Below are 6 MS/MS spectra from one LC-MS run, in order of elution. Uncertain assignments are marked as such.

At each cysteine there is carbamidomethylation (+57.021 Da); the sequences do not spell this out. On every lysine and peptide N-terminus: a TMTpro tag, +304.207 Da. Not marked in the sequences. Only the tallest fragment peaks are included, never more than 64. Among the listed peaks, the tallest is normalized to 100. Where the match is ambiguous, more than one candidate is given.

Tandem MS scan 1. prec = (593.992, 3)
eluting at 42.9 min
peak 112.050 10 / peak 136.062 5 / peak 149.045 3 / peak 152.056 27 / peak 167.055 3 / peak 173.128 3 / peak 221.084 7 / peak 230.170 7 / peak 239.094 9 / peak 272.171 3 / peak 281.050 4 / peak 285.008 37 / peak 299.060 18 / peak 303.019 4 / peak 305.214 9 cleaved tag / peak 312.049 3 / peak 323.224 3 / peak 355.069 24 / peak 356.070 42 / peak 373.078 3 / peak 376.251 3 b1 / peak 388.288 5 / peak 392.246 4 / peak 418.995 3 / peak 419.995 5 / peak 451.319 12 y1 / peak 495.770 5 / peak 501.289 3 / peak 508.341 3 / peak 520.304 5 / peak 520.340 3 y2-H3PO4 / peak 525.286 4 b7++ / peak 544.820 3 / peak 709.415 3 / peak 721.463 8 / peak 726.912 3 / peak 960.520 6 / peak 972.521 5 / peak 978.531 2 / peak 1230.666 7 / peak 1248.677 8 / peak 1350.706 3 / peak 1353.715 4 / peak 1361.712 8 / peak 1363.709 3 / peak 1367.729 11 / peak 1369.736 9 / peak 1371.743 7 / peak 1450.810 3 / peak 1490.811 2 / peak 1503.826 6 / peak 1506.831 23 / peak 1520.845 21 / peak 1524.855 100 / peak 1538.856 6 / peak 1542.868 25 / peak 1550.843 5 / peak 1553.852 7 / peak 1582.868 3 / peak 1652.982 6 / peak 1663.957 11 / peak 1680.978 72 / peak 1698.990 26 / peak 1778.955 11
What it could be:
  ANSTQSRLS(+79.97)K [85%]
Observed mass: 1778.954 Da

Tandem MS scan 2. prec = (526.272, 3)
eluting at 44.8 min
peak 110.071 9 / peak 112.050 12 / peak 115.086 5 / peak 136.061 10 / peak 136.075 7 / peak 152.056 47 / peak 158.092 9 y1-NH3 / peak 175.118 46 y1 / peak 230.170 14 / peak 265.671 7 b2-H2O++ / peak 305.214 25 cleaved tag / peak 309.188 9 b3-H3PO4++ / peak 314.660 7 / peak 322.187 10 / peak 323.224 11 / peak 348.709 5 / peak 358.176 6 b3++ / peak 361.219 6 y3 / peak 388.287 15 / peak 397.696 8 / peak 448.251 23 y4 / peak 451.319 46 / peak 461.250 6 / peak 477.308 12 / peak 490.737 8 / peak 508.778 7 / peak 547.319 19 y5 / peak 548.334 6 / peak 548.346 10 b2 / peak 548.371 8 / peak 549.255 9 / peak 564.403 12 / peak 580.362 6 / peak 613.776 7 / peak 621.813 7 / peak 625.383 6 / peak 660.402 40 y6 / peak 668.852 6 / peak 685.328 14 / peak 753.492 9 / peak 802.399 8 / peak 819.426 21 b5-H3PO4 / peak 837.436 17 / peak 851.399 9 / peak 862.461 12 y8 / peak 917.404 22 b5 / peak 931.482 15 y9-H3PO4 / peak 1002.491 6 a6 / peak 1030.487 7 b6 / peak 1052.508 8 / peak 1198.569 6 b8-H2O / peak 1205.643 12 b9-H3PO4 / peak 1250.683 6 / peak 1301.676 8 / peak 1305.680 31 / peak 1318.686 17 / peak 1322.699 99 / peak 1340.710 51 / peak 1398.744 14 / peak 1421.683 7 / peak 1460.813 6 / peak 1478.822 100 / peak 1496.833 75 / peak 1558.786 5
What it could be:
  SRS(+79.97)SDIVSSVR [80%]
  S(+79.97)RSSDIVSSVR [20%]
Too few site-determining ions to place the modification firmly.
Protein: GTPase-activating protein and VPS9 domain-containing protein 1 (Gapvd1, Q6PAR5)
Organism: Mus musculus
Observed mass: 1575.794 Da

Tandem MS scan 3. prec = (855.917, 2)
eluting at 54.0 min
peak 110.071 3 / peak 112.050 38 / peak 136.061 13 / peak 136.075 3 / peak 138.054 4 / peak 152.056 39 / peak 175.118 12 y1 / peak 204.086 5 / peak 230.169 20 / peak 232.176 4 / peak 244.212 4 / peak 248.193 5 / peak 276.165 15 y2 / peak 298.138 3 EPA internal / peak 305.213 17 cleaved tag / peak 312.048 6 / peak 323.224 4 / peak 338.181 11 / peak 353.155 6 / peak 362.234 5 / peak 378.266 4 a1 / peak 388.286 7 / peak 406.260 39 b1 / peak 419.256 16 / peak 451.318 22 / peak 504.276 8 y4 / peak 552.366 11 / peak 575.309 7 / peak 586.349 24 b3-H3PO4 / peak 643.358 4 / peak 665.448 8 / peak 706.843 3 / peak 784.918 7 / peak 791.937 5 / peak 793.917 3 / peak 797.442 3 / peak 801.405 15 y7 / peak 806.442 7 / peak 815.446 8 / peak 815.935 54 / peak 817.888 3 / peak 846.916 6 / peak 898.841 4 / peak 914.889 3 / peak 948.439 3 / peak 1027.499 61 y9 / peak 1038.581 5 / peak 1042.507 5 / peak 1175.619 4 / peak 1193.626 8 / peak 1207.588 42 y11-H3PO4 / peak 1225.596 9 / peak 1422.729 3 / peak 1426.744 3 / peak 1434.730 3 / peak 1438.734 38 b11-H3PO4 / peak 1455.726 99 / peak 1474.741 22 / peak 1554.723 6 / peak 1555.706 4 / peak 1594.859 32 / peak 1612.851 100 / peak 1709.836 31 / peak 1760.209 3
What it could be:
  TPT(+79.97)PEPAEVETR [98%]
Protein: Nuclear receptor-binding protein (Nrbp1, Q99J45)
Organism: Mus musculus
Observed mass: 1709.819 Da

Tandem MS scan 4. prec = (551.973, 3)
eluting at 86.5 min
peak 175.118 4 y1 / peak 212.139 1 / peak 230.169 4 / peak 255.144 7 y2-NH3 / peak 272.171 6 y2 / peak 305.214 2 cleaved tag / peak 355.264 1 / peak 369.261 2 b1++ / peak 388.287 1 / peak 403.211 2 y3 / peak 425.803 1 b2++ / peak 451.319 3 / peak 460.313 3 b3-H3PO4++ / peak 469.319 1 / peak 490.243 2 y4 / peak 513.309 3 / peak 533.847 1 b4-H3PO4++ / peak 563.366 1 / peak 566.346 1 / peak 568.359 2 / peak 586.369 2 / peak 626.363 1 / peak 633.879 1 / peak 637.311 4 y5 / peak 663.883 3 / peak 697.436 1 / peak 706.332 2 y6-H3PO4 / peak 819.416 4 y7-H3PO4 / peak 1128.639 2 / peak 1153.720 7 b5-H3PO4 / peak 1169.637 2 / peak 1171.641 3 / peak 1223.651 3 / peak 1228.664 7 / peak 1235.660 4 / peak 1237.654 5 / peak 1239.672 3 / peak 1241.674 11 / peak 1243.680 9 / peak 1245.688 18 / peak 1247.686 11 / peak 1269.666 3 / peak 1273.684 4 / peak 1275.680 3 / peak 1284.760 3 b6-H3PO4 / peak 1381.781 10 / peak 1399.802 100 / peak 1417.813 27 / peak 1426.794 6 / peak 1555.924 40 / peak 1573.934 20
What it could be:
  KLS(+79.97)FSMPR [90%]
Protein: AHNAK nucleoprotein 2 (Ahnak2, A0A7N9VR94)
Organism: Mus musculus
Observed mass: 1652.897 Da

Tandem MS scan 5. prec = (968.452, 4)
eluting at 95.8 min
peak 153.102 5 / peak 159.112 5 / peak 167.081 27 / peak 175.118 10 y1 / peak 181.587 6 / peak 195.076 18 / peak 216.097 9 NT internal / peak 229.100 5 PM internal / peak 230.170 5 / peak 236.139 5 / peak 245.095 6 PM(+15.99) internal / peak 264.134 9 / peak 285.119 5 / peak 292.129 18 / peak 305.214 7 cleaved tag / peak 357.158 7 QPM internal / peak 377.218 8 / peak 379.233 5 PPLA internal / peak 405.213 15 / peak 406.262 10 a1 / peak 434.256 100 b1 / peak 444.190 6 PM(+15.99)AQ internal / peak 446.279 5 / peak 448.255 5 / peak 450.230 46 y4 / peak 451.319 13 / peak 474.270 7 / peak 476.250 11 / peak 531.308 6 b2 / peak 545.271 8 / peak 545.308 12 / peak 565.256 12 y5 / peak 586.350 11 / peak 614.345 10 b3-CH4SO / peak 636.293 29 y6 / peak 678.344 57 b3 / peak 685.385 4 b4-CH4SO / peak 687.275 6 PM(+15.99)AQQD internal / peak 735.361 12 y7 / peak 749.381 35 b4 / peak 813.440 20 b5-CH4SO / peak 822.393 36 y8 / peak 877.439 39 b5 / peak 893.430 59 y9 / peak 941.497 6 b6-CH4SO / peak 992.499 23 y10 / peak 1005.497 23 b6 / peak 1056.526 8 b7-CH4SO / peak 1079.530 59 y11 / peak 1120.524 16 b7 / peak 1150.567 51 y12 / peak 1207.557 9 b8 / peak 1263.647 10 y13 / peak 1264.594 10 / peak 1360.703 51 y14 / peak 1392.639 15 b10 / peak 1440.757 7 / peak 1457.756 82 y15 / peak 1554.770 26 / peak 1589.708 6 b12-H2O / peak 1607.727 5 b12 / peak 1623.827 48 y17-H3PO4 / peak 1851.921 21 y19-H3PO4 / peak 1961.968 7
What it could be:
  EPM(+15.99)AQQDSGQNTSVQPMPS(+79.97)PPLASVASVADSSTR [99%]
Protein: Death domain-associated protein 6 (Daxx, O35613)
Organism: Mus musculus
Observed mass: 3869.779 Da

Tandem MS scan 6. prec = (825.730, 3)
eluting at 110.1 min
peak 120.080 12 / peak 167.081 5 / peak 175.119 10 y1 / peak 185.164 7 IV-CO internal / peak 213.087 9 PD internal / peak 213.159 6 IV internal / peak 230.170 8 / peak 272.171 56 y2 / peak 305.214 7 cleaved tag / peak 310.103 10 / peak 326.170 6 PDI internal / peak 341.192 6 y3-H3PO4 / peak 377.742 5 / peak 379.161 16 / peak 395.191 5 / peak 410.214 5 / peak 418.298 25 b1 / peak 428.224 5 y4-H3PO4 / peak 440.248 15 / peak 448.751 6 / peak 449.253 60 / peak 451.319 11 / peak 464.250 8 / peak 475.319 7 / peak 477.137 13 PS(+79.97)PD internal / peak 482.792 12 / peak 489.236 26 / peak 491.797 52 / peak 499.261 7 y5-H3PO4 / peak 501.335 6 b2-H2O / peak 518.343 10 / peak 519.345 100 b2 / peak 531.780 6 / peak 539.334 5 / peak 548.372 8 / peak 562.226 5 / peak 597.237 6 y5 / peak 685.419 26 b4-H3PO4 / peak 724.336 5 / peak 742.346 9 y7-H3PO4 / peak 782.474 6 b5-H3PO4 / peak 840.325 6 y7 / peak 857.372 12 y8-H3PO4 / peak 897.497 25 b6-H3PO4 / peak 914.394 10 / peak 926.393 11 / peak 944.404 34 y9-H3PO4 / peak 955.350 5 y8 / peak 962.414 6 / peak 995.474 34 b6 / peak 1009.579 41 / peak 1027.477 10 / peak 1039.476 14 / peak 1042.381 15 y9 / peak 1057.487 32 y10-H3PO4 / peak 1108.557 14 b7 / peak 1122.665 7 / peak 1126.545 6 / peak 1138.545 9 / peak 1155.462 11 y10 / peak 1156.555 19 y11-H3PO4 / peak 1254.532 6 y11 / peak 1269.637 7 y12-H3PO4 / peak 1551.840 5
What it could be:
  LTPS(+79.97)PDIIVLSDNEASS(+79.97)PR [98%]
Protein: Transcriptional repressor p66-beta (Gatad2b, Q8VHR5)
Organism: Mus musculus
Observed mass: 2474.168 Da

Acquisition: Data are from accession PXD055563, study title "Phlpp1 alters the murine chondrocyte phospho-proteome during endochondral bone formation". Sample from Mus musculus. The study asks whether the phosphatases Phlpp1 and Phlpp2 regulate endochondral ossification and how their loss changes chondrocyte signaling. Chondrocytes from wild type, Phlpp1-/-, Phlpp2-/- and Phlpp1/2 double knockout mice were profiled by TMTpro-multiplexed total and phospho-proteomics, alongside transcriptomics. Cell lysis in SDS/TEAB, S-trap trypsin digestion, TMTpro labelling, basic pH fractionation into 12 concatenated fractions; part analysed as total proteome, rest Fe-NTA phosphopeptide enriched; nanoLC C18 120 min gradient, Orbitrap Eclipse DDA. Conditions of this sample: material: chondrocytes; extract: phosphopeptide enriched (Fe-NTA); fraction: 01. Digestion of the proteins employed trypsin.